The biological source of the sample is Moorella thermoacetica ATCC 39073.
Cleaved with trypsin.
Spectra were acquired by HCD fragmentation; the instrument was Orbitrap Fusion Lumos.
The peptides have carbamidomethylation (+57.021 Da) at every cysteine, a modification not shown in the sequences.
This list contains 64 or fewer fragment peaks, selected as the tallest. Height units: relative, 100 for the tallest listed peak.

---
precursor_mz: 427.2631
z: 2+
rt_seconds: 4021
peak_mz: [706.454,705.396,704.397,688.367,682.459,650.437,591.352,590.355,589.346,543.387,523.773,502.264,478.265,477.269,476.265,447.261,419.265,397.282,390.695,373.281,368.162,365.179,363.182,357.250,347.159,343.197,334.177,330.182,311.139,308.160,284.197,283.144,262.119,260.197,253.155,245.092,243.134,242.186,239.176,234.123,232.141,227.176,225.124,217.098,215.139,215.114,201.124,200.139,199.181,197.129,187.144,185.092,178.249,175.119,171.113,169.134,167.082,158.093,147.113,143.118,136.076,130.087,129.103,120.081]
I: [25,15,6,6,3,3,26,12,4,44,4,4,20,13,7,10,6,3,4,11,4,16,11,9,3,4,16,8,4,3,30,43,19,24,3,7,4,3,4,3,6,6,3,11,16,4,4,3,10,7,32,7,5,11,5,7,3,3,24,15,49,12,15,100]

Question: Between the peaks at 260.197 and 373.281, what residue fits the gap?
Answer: A gap of 113.084 fits leucine or isoleucine (L/I), residue mass 113.084.

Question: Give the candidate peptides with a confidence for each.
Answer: FYGIIIK
Est. probability: 99%

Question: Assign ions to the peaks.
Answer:
Imm-F: 120.081
y1-H2O: 129.103
y1-NH3: 130.087
Imm-Y: 136.076
GI-CO internal: 143.118
y1: 147.113
GI internal: 171.113
II-CO internal: 199.181
II internal: 227.176
y2-H2O: 242.186
y2: 260.197
a2: 283.144
GII internal: 284.197
b2: 311.139
YGI internal: 334.177
b3: 368.162
y3: 373.281
GIII internal: 397.282
YGII internal: 447.261
y5: 543.387
y6: 706.454

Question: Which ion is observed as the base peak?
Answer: The ion Imm-F accounts for m/z 120.081: the immonium ion of phenylalanine.

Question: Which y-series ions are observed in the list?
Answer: y1, y2, y3, y5 and y6.

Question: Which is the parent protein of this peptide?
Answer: Transcriptional regulator (Moth_0618, Q2RKU1), residues 22 to 28.